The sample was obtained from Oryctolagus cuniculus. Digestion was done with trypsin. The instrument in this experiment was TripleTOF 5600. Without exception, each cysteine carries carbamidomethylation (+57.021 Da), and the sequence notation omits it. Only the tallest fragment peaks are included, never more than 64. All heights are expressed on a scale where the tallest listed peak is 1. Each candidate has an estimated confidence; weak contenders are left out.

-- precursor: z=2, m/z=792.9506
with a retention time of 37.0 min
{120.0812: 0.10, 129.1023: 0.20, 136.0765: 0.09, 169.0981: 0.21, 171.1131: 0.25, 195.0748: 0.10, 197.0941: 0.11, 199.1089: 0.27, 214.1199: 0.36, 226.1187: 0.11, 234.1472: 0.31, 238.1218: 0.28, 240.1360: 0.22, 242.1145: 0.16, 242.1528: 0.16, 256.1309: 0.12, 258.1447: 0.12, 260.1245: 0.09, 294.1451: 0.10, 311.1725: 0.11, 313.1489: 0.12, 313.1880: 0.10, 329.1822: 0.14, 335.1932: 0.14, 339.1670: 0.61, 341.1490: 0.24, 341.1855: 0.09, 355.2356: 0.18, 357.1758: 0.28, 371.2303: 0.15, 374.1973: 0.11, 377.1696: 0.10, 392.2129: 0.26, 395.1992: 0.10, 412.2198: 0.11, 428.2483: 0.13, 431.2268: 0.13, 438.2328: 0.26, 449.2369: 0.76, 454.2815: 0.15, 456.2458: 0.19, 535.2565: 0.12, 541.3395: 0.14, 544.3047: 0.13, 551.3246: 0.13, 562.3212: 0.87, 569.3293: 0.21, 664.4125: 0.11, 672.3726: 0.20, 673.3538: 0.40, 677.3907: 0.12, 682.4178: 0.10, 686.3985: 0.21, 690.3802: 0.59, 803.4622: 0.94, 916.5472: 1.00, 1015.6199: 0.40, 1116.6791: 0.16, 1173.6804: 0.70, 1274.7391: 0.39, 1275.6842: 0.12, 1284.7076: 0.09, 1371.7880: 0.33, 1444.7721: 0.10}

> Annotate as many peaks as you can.
y9 916.5472
y8 803.4622
y6 562.3212
y5 449.2369
y12 1173.6804
y7 690.3802
y10 1015.6199
y7-17 673.3538
y13 1274.7391
b2 214.1199
y14 1371.7880
y2 234.1472
internal-PTGT 357.1758
internal-PT 199.1089
y4 392.2129
internal-LG 171.1131
internal-GTV-18 240.1360
internal-PTGTVL 569.3293
y14(2+) 686.3985
y1-18 129.1023
y7-18 672.3726
internal-PTGTV 456.2458
internal-LLQ 355.2356
internal-LQ 242.1528
y11 1116.6791
internal-TGT-18 242.1145
internal-GTVL 371.2303
internal-LGGT 329.1822
y3 335.1932
y6-18 544.3047
y5-18 431.2268
internal-PTG 256.1309
internal-NPT 313.1489
y14-18(2+) 677.3907
internal-GTV 258.1447
b3 311.1725
b4 412.2198
b2-17 197.0941
b3-17 294.1451
b4-17 395.1992
internal-TGT 260.1245

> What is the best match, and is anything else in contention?
VNPTGTVLLQLGGTSK
P(correct): 99%
Other candidates: nothing close

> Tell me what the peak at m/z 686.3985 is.
m/z: 686.3985 | Ion: y14(2+) | Description: the last 14 residues (PTGTVLLQLGGTSK), charge 2+